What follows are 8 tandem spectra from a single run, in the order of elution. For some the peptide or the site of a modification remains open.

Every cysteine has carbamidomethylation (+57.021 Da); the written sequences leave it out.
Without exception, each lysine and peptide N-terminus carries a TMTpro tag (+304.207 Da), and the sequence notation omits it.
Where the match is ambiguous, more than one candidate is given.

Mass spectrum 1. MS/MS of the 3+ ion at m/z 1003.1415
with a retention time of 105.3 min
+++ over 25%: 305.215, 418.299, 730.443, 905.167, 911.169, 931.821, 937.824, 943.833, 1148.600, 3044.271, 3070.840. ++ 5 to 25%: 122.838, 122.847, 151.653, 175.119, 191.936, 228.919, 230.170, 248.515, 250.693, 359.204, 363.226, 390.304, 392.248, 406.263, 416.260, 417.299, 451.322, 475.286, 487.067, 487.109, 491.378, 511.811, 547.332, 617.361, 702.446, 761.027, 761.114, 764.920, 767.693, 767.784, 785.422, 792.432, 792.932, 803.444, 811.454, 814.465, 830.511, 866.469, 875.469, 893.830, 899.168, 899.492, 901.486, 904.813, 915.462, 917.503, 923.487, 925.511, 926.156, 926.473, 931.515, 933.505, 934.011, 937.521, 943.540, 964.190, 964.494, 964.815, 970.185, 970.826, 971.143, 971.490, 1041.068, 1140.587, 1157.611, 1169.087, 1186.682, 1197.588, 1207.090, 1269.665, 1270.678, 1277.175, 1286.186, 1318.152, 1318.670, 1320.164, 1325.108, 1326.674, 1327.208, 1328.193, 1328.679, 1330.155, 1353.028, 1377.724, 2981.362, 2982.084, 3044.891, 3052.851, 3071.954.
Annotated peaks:
mz,ion
175.119,y1
305.215,intact tag
390.304,a1
416.260,y3
418.299,b1
803.444,y14-H3PO4++
814.465,b5
830.511,y7
915.462,y16-H3PO4++
1186.682,y10
Likeliest peptide: IPNANVS[Phospho]GS[Phospho]HRGS[Phospho]VQELSTIQIR
Conf.: 80%
Runners-up: anything else [20%]

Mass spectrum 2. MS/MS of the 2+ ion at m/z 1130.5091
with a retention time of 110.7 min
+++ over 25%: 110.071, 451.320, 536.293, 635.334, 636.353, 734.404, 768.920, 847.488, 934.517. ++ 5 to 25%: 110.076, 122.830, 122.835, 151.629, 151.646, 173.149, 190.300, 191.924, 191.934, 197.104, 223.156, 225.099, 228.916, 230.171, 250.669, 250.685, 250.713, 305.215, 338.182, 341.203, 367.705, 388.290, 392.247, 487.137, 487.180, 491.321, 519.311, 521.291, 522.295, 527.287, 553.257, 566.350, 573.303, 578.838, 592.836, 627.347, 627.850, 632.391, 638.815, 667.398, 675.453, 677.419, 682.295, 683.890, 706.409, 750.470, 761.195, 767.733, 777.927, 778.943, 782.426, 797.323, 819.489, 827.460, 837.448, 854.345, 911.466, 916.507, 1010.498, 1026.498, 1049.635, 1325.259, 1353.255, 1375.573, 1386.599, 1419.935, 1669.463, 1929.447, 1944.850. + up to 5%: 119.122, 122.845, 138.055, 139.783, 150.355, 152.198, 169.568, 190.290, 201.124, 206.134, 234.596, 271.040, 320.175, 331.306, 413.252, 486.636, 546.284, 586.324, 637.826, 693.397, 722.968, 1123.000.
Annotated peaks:
mz,ion
305.215,intact tag
392.247,b1
521.291,b2
522.295,b2 iso1
546.284,y4
635.334,b4
Likeliest peptide: SEGGAAWGT[Phospho]PEASQEELR via the M+1 peak
Conf.: 20%
Runners-up: SEGGAAWGT[Phospho]PEASQ[Deamidated]EELR [10%]; anything else [70%]

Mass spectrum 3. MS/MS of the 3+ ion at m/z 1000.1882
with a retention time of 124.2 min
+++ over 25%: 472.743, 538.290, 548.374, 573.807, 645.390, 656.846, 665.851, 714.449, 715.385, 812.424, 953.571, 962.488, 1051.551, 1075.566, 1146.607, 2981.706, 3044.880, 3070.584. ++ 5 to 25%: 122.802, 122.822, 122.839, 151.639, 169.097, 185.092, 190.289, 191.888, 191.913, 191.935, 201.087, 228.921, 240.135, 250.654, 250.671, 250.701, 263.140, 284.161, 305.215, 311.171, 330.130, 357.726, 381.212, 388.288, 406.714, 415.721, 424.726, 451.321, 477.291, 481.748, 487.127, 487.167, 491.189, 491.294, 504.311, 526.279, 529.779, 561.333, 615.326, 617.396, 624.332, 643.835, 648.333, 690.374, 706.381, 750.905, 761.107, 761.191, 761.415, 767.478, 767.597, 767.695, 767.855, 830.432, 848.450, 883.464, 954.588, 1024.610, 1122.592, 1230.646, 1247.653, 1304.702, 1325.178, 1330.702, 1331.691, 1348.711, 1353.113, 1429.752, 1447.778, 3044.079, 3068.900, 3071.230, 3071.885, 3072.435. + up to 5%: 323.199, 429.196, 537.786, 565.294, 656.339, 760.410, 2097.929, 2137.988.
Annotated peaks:
mz,ion
169.097,internal-AP
201.087,internal-EA
240.135,internal-APA
305.215,intact tag
311.171,internal-APAA
330.130,internal-AEE
357.726,y4-H3PO4++
406.714,y4++
429.196,internal-VAEE
451.321,y1
477.291,y7-H3PO4++
504.311,b2
526.279,y7++
548.374,y2
561.333,b3
617.396,y3-H3PO4
690.374,b4
714.449,y4-H3PO4
761.415,b5
812.424,y4
830.432,b6-H2O
848.450,b6
883.464,y5
953.571,y7-H3PO4
962.488,b7
1024.610,y8-H3PO4
1051.551,y7
1075.566,b8
1122.592,y8
1146.607,b9
1230.646,b10-NH3
1247.653,b10
1330.702,b11-H2O
1331.691,b11-NH3
1348.711,b11
1429.752,b12-H2O
1447.778,b12
Likeliest peptide: AQGEASNLATTVAEEVAPAAPS[Phospho]PK via the M+1 peak
Conf.: 99%
Runners-up: none

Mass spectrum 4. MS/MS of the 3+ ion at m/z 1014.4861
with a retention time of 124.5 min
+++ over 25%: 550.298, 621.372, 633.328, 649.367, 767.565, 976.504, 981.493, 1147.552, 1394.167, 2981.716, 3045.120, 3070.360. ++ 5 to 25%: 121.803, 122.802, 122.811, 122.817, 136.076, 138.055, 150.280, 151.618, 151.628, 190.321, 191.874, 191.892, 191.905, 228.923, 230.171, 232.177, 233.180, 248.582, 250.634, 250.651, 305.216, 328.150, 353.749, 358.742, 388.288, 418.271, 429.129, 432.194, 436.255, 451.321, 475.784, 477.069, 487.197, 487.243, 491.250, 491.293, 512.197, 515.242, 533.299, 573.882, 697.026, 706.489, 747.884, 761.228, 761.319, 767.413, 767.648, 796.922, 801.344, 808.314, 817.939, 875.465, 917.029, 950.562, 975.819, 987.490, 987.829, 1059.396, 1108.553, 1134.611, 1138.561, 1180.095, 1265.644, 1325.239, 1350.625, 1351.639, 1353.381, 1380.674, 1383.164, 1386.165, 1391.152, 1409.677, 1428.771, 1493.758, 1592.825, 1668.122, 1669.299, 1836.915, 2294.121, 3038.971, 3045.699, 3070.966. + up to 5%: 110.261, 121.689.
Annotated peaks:
mz,ion
305.216,intact tag
328.150,internal-PET
353.749,y3++
418.271,y4++
436.255,b1
451.321,y1
475.784,y5++
533.299,y6++
550.298,b2
621.372,a3
633.328,y8-H3PO4++
649.367,b3
706.489,y3
796.922,y11-H3PO4++
875.465,b5
950.562,y5
976.504,b6
981.493,precursor-H3PO4+++
1134.611,y7-H3PO4
1147.552,y17-H3PO4++
1265.644,y8-H3PO4
1380.674,y9-H3PO4
1493.758,y10-H3PO4
1592.825,y11-H3PO4
Likeliest peptide: MNVPETMNEVLDMS[Phospho]DDEVRK via the M+1 peak
Conf.: 98%
Runners-up: none

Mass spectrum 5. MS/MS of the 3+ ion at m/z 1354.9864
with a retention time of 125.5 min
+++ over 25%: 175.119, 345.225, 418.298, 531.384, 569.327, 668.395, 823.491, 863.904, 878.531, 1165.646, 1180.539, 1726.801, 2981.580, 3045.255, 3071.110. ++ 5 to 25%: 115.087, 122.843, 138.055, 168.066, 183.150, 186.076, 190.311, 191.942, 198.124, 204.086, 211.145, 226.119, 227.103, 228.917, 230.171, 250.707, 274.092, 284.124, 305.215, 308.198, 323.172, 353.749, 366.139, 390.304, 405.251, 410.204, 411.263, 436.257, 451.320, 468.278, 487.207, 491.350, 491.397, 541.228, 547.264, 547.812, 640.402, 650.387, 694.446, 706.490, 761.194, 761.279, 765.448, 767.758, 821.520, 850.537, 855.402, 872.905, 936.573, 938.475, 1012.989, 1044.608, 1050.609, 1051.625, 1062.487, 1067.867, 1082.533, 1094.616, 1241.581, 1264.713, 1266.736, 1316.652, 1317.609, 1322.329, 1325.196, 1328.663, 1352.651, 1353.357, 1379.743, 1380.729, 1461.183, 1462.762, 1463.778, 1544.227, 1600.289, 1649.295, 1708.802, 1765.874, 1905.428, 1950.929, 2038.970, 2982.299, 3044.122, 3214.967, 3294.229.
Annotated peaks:
mz,ion
175.119,y1
305.215,intact tag
308.198,internal-PLP
353.749,y3++
411.263,y4++
468.278,b1
547.812,y7++
569.327,b2
640.402,a3
650.387,b3-H2O
668.395,b3
706.490,y3
765.448,b4
821.520,y4
850.537,a5
878.531,b5
1044.608,b7-H3PO4
1094.616,y7
1241.581,y20++
1322.329,precursor-H3PO4+++
1461.183,y24++
1544.227,y26-H3PO4++
1649.295,y28-H3PO4++
1950.929,y15
Likeliest peptide: YTVPLPS[Phospho]PVQDSEN[Deamidated]LSGESGSFYEGTDDKVR
Conf.: 85%
Runners-up: anything else [15%]

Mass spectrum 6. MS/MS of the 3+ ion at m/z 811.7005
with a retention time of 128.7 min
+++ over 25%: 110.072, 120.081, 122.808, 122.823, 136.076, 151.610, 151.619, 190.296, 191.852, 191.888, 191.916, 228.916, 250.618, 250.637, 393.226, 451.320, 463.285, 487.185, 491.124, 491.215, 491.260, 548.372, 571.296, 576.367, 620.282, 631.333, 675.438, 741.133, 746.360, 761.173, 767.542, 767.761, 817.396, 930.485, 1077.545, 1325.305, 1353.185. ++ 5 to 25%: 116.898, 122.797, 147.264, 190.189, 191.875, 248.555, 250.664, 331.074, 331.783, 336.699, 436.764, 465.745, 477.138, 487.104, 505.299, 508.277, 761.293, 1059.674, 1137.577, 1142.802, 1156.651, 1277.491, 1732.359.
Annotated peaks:
mz,ion
110.072,immonium H
120.081,immonium F
393.226,y3
463.285,b2
465.745,y8++
548.372,a3
576.367,b3
631.333,y5
675.438,b4
746.360,y6
817.396,y7
930.485,y8
1077.545,y9
Likeliest peptide: ASLVS[Phospho]S[Phospho]SDGSFLADTHFAR via the M+1 peak
Conf.: 25%
Runners-up: ASLVSS[Phospho]S[Phospho]DGSFLADTHFAR via the M+1 peak [20%]; ASLVS[Phospho]SS[Phospho]DGSFLADTHFAR via the M+1 peak [20%]; ASLVSS[Phospho]SDGS[Phospho]FLADTHFAR via the M+1 peak [10%]; anything else [25%]

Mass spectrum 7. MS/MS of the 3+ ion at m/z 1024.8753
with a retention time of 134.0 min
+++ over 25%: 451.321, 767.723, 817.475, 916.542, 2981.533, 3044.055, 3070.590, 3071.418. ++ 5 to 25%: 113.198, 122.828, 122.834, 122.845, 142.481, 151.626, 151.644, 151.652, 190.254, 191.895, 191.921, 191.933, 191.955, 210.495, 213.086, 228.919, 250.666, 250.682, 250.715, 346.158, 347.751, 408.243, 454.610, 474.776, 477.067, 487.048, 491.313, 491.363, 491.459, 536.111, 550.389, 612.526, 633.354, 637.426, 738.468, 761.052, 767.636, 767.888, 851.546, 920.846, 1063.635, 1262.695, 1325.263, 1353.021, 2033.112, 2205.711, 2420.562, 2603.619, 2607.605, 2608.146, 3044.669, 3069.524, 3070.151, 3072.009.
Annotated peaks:
mz,ion
451.321,y1
550.389,y2
633.354,b3
637.426,y3
738.468,y4
817.475,b5
851.546,y5
916.542,b6
1063.635,y7
Likeliest peptide: AEQLAVN[Deamidated]GAS[Phospho]LGPSISEPDLTSVK
Conf.: 30%
Runners-up: AEQLAVNGAS[Phospho]LGPSISEPDLTSVK via the M+1 peak [25%]; AEQLAVNGASLGPS[Phospho]ISEPDLTSVK via the M+1 peak [15%]; AEQLAVNGASLGPSIS[Phospho]EPDLTSVK via the M+1 peak [15%]

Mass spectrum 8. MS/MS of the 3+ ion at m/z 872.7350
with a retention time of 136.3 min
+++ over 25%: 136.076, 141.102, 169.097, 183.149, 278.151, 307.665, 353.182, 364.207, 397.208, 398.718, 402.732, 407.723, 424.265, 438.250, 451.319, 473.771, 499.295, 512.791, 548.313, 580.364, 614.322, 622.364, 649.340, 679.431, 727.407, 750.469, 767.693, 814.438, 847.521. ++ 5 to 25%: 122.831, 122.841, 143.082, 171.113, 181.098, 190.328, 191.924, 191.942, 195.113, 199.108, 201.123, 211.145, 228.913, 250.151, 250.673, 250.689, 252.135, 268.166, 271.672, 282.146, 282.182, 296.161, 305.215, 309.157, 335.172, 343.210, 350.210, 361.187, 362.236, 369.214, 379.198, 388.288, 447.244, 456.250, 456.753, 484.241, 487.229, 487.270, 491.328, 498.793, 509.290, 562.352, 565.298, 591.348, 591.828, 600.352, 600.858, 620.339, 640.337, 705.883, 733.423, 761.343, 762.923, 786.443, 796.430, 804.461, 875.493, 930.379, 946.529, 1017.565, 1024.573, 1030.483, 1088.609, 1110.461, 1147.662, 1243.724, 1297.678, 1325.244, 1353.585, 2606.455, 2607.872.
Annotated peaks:
mz,ion
136.076,immonium Y
305.215,intact tag
343.210,y3
620.339,b2
733.423,b3
786.443,b4-H2O
804.461,b4
875.493,b5
930.379,y8-H3PO4
946.529,b6
1017.565,b7
1088.609,b8
Likeliest peptide: WEIAAAAAETAPTSTYS[Phospho]S[Phospho]PAR via the M+1 peak
Conf.: 30%
Runners-up: WEIAAAAAETAPTSTY[Phospho]SS[Phospho]PAR via the M+1 peak [20%]; WEIAAAAAETAPTS[Phospho]TYSS[Phospho]PAR via the M+1 peak [10%]; WEIAAAAAETAPTST[Phospho]YSS[Phospho]PAR via the M+1 peak [5%]; anything else [35%]

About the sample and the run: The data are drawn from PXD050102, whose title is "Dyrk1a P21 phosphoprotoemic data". Sample from Mus musculus. Recorded for this sample: material: whole brain; time: postnatal day 21; extract: phosphopeptide immunoaffinity enrichment. Peptides were generated by digestion with trypsin. Data were collected with HCD fragmentation on Orbitrap Fusion.